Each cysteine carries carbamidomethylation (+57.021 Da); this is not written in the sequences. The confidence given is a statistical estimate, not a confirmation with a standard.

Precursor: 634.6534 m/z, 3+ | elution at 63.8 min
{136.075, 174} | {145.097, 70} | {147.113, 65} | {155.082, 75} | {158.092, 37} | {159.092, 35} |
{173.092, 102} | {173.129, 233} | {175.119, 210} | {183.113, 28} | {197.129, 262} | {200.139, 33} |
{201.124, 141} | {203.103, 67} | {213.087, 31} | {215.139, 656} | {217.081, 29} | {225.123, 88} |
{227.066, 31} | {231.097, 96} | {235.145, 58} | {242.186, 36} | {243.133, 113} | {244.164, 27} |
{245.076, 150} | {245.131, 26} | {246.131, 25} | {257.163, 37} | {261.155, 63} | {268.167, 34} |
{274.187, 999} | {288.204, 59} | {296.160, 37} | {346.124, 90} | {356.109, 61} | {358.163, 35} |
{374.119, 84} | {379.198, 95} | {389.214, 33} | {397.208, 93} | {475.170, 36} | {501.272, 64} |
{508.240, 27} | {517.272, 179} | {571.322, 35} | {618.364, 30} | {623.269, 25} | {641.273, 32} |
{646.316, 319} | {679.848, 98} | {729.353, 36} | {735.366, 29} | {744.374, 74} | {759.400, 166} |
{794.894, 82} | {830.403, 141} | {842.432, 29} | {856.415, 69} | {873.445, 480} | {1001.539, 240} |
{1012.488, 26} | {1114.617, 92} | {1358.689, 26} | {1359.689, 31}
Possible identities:
1. ELATEDELKNIEQDVR (confident)
Formula: C79H132N22O32
Theoretical neutral mass: 1900.9378 Da
Precursor mass error: +0.3 ppm
Cleavages seen: 13 of 15
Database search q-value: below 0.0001
Source protein: pyruvate dehydrogenase (acetyl-transferring) (DPMN_043277, A0A9D4HXP1)
Species: Dreissena polymorpha
Annotated peaks:
175.119,y1
274.187,y2
389.214,y3
517.272,y4
646.316,y5
759.400,y6
873.445,y7
1001.539,y8
501.272,y8 2+
1114.617,y9
1358.689,y11
679.848,y11 2+
744.374,y12 2+
794.894,y13 2+
830.403,y14 2+
243.133,b2
158.092,y1-NH3
257.163,y2-NH3
856.415,y7-NH3
735.366,y12-H2O 2+
225.123,b2-H2O
296.160,b3-H2O
397.208,b4-H2O
641.273,b6-H2O
1012.488,b9-NH3
215.139,a2
145.097,internal-AT-CO
155.082,internal-AT-H2O
173.092,internal-AT
203.103,internal-TE-CO
213.087,internal-TE-H2O
217.081,internal-ED-CO
227.066,internal-ED-H2O
231.097,internal-TE
242.186,internal-LK
245.076,internal-ED
346.124,internal-TED
356.109,internal-EDE-H2O
358.163,internal-DEL
374.119,internal-EDE
475.170,internal-TEDE
1359.689,y11 M+1

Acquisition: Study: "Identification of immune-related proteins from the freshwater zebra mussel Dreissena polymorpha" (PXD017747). The specimen is from Dreissena polymorpha. Digest: trypsin. Note that the instrument was Q Exactive HF.